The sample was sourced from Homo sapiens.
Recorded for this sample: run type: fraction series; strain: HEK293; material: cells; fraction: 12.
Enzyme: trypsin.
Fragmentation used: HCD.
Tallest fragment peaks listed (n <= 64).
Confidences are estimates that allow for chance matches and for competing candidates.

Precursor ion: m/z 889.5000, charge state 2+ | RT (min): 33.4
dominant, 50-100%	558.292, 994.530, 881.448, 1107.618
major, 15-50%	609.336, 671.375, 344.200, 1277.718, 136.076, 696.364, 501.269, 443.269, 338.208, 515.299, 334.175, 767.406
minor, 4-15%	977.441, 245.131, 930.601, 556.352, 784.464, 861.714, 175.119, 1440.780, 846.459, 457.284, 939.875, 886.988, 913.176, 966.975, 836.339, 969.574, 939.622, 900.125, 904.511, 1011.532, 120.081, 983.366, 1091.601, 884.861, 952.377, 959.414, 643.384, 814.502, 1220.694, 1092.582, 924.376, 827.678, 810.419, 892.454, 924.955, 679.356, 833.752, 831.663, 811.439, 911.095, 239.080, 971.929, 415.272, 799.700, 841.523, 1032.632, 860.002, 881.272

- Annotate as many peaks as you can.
  609.336 y5 | 696.364 y6 | 767.406 y7 | 881.448 y8 | 994.530 y9 | 1107.618 y10 | 1220.694 y11 | 1277.718 y12 | 1440.780 y13 | 338.208 b3 | 501.269 b4 | 558.292 b5 | 671.375 b6 | 784.464 b7 | 643.384 a6 | 334.175 int(IYG) | 136.076 Imm-Y

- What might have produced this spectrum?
  [-17.0265]-QIIYGLLLNASPHLDK
Probability: 99%

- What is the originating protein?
  Single-strand DNA endonuclease ASTE1 (ASTE1, Q2TB18), residues 374 to 389.

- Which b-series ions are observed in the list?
  b3, b4, b5, b6 and b7.

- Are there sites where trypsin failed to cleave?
  No.

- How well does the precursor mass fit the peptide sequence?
  Theory gives m/z 889.4960; the error is then +4.5 ppm.